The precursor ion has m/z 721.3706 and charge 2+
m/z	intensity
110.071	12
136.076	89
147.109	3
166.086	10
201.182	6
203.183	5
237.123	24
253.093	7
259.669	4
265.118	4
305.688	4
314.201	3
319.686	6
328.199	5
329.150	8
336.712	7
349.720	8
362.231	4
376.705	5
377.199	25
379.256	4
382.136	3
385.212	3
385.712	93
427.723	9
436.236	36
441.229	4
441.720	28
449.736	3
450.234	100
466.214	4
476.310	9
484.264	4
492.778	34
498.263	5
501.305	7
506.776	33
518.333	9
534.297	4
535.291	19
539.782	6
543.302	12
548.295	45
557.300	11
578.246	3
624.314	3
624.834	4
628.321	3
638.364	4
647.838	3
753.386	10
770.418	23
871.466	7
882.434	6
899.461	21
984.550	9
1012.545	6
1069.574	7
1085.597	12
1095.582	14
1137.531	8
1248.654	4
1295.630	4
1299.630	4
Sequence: (itraq8)-GRHDELTYF
Reliability: 99%
Chemical formula: C58[13C]7H96N17[15N]O19
Error: -2.6 ppm
Matched intensity: 71%
Backbone bonds with an ion: 7 of 8
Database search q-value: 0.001
Measured neutral mass: 1440.727 Da
Order not fixed by the main ion series: H3-D4
Assignments:
- imm. H, 110.071
- imm. Y, 136.076
- y1, 166.086
- internal TY-CO, 237.123
- internal HD, 253.093
- internal TY, 265.118
- y2, 329.150
- b1, 362.231
- b4-H2O^2+, 376.705
- b4-NH3^2+, 377.199
- internal HDE, 382.136
- b4^2+, 385.712
- b5-H2O^2+, 441.229
- b5-NH3^2+, 441.720
- b5^2+, 450.234
- b6-NH3^2+, 498.263
- b2-NH3, 501.305
- b6^2+, 506.776
- b2, 518.333
- b7-H2O^2+, 548.295
- b7^2+, 557.300
- b3-NH3, 638.364
- b4-NH3, 753.386
- b4, 770.418
- a5, 871.466
- b5-NH3, 882.434
- b5, 899.461
- a6, 984.550
- b6, 1012.545
- b7-H2O, 1095.582

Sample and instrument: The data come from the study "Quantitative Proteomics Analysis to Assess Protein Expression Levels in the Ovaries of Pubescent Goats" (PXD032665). The material is from Capra hircus. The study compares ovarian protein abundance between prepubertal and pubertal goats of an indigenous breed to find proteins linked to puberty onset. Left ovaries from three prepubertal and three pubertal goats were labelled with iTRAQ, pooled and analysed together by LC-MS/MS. Experimental condition: strain: Anhui white goat; material: ovary; itraq mix: prepubertal and pubertal ovaries. Enzyme used for proteolysis: trypsin. Tandem mass spectra were obtained on Q Exactive HF.